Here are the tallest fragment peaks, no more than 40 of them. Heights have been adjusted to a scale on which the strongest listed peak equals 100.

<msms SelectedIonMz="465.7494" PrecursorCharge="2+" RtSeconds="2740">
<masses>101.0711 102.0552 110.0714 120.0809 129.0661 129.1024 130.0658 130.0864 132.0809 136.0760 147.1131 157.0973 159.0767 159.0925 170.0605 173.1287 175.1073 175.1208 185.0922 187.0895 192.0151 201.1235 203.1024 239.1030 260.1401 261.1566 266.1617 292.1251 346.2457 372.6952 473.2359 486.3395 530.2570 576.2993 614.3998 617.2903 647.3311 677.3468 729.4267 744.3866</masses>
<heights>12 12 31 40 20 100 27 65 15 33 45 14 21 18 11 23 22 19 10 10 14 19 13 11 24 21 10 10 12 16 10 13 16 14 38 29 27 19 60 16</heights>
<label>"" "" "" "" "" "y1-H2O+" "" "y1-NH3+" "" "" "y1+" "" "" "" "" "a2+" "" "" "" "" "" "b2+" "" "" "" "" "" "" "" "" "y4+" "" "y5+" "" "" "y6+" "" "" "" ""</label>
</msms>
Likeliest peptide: LSISGPD[Carbamidomethyl]GK
Est. probability: 35%
Other contenders: n/a
Observed mass: 929.484 Da

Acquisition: Sample from Bombyx mori. Recorded for this sample: material: whole animal; time: egg, freshly laid (white); stage: egg. The digest was prepared with trypsin. Spectra from Orbitrap Exploris 480, fragmentation method HCD.